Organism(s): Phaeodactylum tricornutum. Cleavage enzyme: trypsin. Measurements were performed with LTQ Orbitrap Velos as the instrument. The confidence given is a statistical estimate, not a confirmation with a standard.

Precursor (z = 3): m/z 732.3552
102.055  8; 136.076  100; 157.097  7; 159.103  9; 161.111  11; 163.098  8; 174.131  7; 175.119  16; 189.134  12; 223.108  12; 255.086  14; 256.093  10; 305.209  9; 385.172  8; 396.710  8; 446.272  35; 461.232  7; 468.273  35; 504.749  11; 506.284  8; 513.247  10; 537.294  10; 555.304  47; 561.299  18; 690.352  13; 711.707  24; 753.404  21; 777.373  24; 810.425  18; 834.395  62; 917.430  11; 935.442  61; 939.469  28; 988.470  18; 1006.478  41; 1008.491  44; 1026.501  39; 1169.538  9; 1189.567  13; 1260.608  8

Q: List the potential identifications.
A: [iTRAQ8plex]-YSPTGESYATGSEDGTIR
Estimated confidence: 99%

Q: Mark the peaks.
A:
- imm(E), 102.055
- imm(Y), 136.076
- y1, 175.119
- int PTGE, 385.172
- y4, 446.272
- b1, 468.273
- b2-H2O, 537.294
- b2, 555.304
- y5, 561.299
- y6, 690.352
- b4, 753.404
- y7, 777.373
- b5, 810.425
- y8, 834.395
- y9-H2O, 917.430
- y9, 935.442
- b6, 939.469
- y10-H2O, 988.470
- y10, 1006.478
- b7-H2O, 1008.491
- b7, 1026.501
- y11, 1169.538
- b8, 1189.567
- b9, 1260.608

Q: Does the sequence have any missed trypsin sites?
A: No.

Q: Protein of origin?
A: Serine-threonine kinase receptor-associated protein (PHATRDRAFT_29212, B7G5M1), residues 295 to 312.